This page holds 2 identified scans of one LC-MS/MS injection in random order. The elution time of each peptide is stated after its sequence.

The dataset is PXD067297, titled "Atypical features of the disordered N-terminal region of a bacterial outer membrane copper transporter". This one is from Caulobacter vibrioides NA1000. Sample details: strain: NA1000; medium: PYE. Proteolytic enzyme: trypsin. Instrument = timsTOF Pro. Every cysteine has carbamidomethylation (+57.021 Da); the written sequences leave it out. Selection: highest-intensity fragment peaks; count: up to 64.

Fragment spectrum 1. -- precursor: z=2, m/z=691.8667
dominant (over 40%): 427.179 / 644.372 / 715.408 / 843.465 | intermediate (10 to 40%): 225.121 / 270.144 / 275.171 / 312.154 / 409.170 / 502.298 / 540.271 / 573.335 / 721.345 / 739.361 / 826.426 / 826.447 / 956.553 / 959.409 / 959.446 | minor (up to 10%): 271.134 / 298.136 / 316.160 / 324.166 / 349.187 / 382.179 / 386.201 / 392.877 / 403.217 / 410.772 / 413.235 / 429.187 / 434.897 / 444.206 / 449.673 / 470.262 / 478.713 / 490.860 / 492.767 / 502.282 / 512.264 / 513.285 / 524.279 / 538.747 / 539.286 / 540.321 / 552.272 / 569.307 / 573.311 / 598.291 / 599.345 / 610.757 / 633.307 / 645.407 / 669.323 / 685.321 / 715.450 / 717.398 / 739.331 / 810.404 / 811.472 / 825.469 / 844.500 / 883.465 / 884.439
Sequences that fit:
1. [Gln->pyro-Glu]-QISDLQAAAVQGAK	confident, 99%
Fragment annotation:
715.408: y8
843.465: y9
644.372: y7
427.179: b4
275.171: y3
540.271: b5
739.361: b7
409.170: b4-H2O
502.298: y5
826.447: y9-NH3
721.345: b7-H2O
312.154: b3
225.121: b2
573.335: y6
956.553: y10
444.206: int. SDLQ
470.262: y10-NH3^2
386.201: y4-NH3
810.404: b8
Elution time: 34.9 minutes

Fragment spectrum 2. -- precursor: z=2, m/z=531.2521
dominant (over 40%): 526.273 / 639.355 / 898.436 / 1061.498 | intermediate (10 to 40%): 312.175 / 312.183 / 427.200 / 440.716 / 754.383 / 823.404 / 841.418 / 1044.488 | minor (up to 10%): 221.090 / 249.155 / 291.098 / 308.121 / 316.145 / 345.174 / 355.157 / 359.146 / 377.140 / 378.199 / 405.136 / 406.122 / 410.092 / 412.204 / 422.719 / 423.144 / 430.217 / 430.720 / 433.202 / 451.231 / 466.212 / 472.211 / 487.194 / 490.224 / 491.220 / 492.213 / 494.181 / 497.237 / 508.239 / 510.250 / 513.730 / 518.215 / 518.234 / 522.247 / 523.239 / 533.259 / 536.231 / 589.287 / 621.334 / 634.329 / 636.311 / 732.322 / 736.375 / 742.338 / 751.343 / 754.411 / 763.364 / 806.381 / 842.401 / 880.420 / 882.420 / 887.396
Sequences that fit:
1. YGSDLVDHR	confident, 99%
Fragment annotation:
1061.498: parent
898.436: y8
639.355: y5
526.273: y4
841.418: y7
427.200: y3
312.175: y2
754.383: y6
440.716: y8-H2O^2
823.404: y7-H2O
522.247: parent-H2O^2
423.144: b4
508.239: a5
405.136: b4-H2O
621.334: y5-H2O
536.231: b5
412.204: y7-H2O^2
308.121: b3
880.420: y8-H2O
518.215: b5-H2O
736.375: y6-H2O
887.396: b8
221.090: b2
732.322: b7-H2O
Elution time: 18.0 minutes